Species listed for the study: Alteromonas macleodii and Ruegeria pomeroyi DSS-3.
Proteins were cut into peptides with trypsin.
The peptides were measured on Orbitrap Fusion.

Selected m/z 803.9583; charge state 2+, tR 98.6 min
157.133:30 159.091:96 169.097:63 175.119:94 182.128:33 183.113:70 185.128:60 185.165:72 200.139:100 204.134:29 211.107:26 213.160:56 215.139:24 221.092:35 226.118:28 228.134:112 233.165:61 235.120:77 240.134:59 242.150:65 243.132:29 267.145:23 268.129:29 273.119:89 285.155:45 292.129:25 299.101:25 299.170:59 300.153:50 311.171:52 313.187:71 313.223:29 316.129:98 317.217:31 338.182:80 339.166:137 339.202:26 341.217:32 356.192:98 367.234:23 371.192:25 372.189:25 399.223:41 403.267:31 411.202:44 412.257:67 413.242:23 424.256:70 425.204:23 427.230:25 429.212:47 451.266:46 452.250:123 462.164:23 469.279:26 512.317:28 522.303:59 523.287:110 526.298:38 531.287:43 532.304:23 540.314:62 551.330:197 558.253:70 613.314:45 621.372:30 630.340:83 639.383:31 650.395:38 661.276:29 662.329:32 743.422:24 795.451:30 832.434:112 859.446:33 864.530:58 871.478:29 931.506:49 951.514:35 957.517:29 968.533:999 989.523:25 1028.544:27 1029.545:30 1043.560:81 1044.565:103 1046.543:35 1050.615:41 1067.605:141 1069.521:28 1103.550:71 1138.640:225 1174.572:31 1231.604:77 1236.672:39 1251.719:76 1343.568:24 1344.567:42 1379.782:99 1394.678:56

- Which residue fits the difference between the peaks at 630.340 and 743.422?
  Peak-to-peak difference 113.082; matches leucine or isoleucine (L/I), residue mass 113.084.

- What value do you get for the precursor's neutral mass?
  Take the m/z, subtract 1.00728, multiply what remains by 2, and you get 1605.902 Da.

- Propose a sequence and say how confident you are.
  QVGAIAVPGALPMQVR
Estimated confidence: confident
Next best: n/a

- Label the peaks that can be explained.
  157.13 int. AI-CO
175.12 y1
185.13 int. AI
200.14 a2
211.11 b2-NH3
226.12 int. PGA
228.13 b2
242.15 int. GAI
267.15 b3-H2O
268.13 b3-NH3
285.16 b3
313.19 int. GAIA
338.18 b4-H2O
339.17 b4-NH3
339.20 int. PGAL
341.22 int. VGAI
356.19 b4
451.27 b5-H2O
452.25 b5-NH3
469.28 b5
512.32 a6
522.30 b6-H2O
523.29 b6-NH3
540.31 b6
613.31 y5-NH3
621.37 b7-H2O
630.34 y5
639.38 b7
743.42 y6
795.45 prec-NH3 2+
871.48 y8
951.51 y9-NH3
968.53 y9
1067.61 y10
1138.64 y11
1251.72 y12
1379.78 y14
Probably co-isolated: LVYGAGDVGLMGEVAR, 2+, precursor 803.91. Ions: b2 213.16, y5 531.29, y6 662.33, y8 832.43, y9 931.51, y11 1103.55, y13 1231.60, y14 1394.68